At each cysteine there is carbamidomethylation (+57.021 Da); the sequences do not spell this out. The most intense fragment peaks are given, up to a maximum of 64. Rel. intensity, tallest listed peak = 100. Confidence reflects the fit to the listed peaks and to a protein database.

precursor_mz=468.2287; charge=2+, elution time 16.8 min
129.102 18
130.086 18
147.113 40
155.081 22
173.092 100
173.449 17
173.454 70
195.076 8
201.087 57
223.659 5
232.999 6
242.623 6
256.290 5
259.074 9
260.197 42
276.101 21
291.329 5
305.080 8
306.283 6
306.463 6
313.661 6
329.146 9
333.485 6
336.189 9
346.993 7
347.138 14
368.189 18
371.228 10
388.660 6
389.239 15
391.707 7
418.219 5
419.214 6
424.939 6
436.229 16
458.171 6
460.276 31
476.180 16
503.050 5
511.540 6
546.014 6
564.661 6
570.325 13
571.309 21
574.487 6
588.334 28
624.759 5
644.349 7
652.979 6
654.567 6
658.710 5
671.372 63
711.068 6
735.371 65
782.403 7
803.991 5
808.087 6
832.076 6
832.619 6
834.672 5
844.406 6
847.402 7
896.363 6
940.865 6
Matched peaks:
129.102 → y_1-H2O
130.086 → y_1-NH3
147.113 → y_1
173.092 → a_2
201.087 → b_2
260.197 → y_2
276.101 → internal-M(ox)Q
329.146 → internal-QAE
336.189 → y_6-CH4SO++
347.138 → internal-M(ox)QA
368.189 → y_6++
371.228 → y_3-H2O
389.239 → y_3
436.229 → p-CH4SO++
458.171 → b_4-H2O
460.276 → y_4
476.180 → b_4
570.325 → y_5-H2O
571.309 → y_5-NH3
588.334 → y_5
671.372 → y_6-CH4SO
735.371 → y_6
Top candidate: AEM(ox)QAELK (confident)
Chemical formula: C38H66N10O15S
Calculated mass: 934.4430 Da
Precursor error: -0.1 ppm
Bond coverage: 6 of 7
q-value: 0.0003
Species: Sulfurospirillum multivorans
Precursor neutral mass: 934.443 Da
Order not shown by the fragments: A1-E2

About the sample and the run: Species in the dataset: Sulfurospirillum multivorans and Sulfurospirillum cavolei NBRC 109482. Proteolytic enzyme: trypsin. Note that the data were acquired on Orbitrap Fusion with HCD fragmentation.